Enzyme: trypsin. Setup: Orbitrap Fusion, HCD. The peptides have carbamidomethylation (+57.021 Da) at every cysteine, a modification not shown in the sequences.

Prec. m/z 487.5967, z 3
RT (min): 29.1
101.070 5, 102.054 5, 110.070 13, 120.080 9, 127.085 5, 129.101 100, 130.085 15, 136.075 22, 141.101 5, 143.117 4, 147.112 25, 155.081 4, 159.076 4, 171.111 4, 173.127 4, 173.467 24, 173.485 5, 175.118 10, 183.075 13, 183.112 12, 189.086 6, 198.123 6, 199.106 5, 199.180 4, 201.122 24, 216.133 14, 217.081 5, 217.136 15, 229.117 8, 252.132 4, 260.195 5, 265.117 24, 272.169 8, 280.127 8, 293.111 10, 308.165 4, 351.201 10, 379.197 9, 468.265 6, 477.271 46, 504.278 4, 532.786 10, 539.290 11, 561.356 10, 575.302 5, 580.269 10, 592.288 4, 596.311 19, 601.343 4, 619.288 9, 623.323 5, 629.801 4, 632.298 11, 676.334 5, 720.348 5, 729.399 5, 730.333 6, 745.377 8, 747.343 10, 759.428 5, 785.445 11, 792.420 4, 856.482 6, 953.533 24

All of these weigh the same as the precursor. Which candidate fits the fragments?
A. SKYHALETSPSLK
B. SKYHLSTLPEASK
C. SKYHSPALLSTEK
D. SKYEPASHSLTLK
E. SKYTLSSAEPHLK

Answer: D (SKYEPASHSLTLK).

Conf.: confident, 99%
Assignments:
Imm-E: 102.05
Imm-H: 110.07
y1-H2O: 129.10
y1-NH3: 130.09
Imm-Y: 136.08
y1: 147.11
b2-H2O: 198.12
b2-NH3: 199.11
b2: 216.13
y2: 260.20
a3: 351.20
b3: 379.20
y9-H2O++: 468.27
y9++: 477.27
y10-H2O++: 532.79
y5: 561.36
b11-H2O++: 592.29
y11++: 623.32
y7: 785.45
y8: 856.48
y9: 953.53